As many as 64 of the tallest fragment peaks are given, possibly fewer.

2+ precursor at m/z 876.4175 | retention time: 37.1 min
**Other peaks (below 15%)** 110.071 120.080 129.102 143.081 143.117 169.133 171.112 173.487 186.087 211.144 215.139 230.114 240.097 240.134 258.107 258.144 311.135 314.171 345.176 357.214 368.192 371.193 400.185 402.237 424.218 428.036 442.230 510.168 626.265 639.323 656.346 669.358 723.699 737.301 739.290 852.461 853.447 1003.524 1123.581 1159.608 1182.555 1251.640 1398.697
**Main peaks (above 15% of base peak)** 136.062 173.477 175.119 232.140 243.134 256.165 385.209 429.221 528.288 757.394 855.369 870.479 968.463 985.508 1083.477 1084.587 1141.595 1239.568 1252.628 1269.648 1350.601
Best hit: AALEQGVDLTQVQS[Phospho]GR
Chance of being right: 0.99
Modifications: phosphorylation on S14 | Formula: C69H119N22O29P | Explained intensity: 69% | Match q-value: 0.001 | Protein's organism: Alicyclobacillus acidoterrestris | Observed mass: 1750.820 Da
Fragment matches: y1 at 175.12, y2 at 232.14, y5 at 626.27, y7 at 855.37, y8 at 968.46, y9 at 1083.48, y10 at 1182.56, y11 at 1239.57, b2 at 143.08, b3 at 256.17, b4 at 385.21, b7 at 669.36, y4-H3PO4 at 429.22, y4-NH3 at 510.17, y5-H3PO4 at 528.29, y6-H3PO4 at 656.35, y6-NH3 at 737.30, y7-H3PO4 at 757.39, y8-H3PO4 at 870.48, y9-H3PO4 at 985.51, y11-H3PO4 at 1141.60, y12-H3PO4 at 1269.65, y12-NH3 at 1350.60, y13-H3PO4 at 1398.70, a4 at 357.21, internal QG at 186.09, internal LT at 215.14, internal TQ at 230.11, internal EQ-H2O at 240.10, internal LE at 243.13, internal EQ at 258.11, internal ALE at 314.17, internal LEQ at 371.19, internal QGVD at 400.19, internal ALEQ at 442.23

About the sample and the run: Species of origin: Alicyclobacillus acidoterrestris. The study asks how the juice-spoilage bacterium Alicyclobacillus acidoterrestris responds to acid stress at the level of protein phosphorylation. Log-phase cells were moved into medium at pH 2.0, 2.5, 3.0 or 4.0 (control) for 20 or 60 minutes and analysed by quantitative phosphoproteomics. Conditions of this sample: material: cells; medium: AAM medium. Protease: trypsin. Mass spectrometer Q Exactive HF, fragmentation HCD.